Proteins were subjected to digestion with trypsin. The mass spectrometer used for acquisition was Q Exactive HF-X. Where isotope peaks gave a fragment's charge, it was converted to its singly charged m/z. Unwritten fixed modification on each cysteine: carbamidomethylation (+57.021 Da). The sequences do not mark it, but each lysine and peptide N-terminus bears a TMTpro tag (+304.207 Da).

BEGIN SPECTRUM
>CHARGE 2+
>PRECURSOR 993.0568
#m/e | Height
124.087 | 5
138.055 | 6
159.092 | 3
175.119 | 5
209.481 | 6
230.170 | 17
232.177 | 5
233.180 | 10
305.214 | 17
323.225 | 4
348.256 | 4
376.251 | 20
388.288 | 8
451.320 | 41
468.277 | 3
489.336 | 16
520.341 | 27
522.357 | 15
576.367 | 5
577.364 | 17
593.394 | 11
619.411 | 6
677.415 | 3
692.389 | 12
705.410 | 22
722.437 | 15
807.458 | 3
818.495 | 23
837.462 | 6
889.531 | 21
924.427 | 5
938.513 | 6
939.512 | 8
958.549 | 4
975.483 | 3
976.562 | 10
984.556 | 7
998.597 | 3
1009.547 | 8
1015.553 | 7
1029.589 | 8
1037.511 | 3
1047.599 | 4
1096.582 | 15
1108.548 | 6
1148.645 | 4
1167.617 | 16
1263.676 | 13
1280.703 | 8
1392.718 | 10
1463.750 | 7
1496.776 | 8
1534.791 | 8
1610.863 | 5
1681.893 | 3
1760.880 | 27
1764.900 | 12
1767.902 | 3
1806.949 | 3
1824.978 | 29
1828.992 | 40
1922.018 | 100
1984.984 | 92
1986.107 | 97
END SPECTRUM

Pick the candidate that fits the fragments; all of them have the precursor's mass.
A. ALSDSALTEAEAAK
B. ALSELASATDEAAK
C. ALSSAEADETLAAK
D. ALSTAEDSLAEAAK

B, sequence ALSELASATDEAAK. The number of matched b and y ions is 12 for A, 24 for B, 10 for C and 13 for D.

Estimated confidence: 99%
Ion assignments: {"305.214": "cleaved tag", "348.256": "a1", "376.251": "b1", "451.320": "y1", "489.336": "b2", "522.357": "y2", "576.367": "b3", "593.394": "y3", "677.415": "a4", "705.410": "b4", "722.437": "y4", "818.495": "b5", "837.462": "y5", "889.531": "b6", "938.513": "y6", "958.549": "b7-H2O", "976.562": "b7", "1009.547": "y7", "1029.589": "b8-H2O", "1047.599": "b8", "1096.582": "y8", "1148.645": "b9", "1167.617": "y9", "1263.676": "b10", "1280.703": "y10", "1392.718": "b11", "1463.750": "b12", "1496.776": "y12", "1534.791": "b13"}